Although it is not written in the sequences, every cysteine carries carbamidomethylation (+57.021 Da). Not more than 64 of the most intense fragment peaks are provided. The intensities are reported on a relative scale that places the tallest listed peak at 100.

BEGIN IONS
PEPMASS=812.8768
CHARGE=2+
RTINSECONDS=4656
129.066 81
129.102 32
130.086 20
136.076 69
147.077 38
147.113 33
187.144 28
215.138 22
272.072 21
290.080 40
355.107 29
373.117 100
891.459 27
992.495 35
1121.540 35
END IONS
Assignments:
373.117 → b3-H2O
290.080 → b2
1121.540 → y9
992.495 → y8
147.113 → y1
129.102 → y1-H2O
187.144 → int. TL-CO
215.138 → int. TL
272.072 → b2-H2O
130.086 → y1-NH3
Suggested sequence: ECTLETLEEMLEK
Probability correct: 90%
Lower-ranked matches: none
PTMs: only the fixed ones
Chemical formula: C67H113N15O27S2
Monoisotopic mass: 1623.7372 Da
Error: +1.2 ppm
Matched intensity: 60%
Cleavages seen: 4 of 12
From protein: DNA-binding protein H-NS (hns, P0ACG0)
Protein positions: 20-32
Neutral mass: 1623.739 Da

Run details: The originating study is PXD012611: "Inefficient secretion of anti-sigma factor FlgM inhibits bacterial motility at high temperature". Sample organism: Escherichia coli. The sample: run type: fraction series; material: cells; pool: peptides of all growth temperatures (37°C and 42°C); extract: high pH reversed-phase peptide fraction. The proteins underwent trypsin digestion. Note that the instrument was Q Exactive.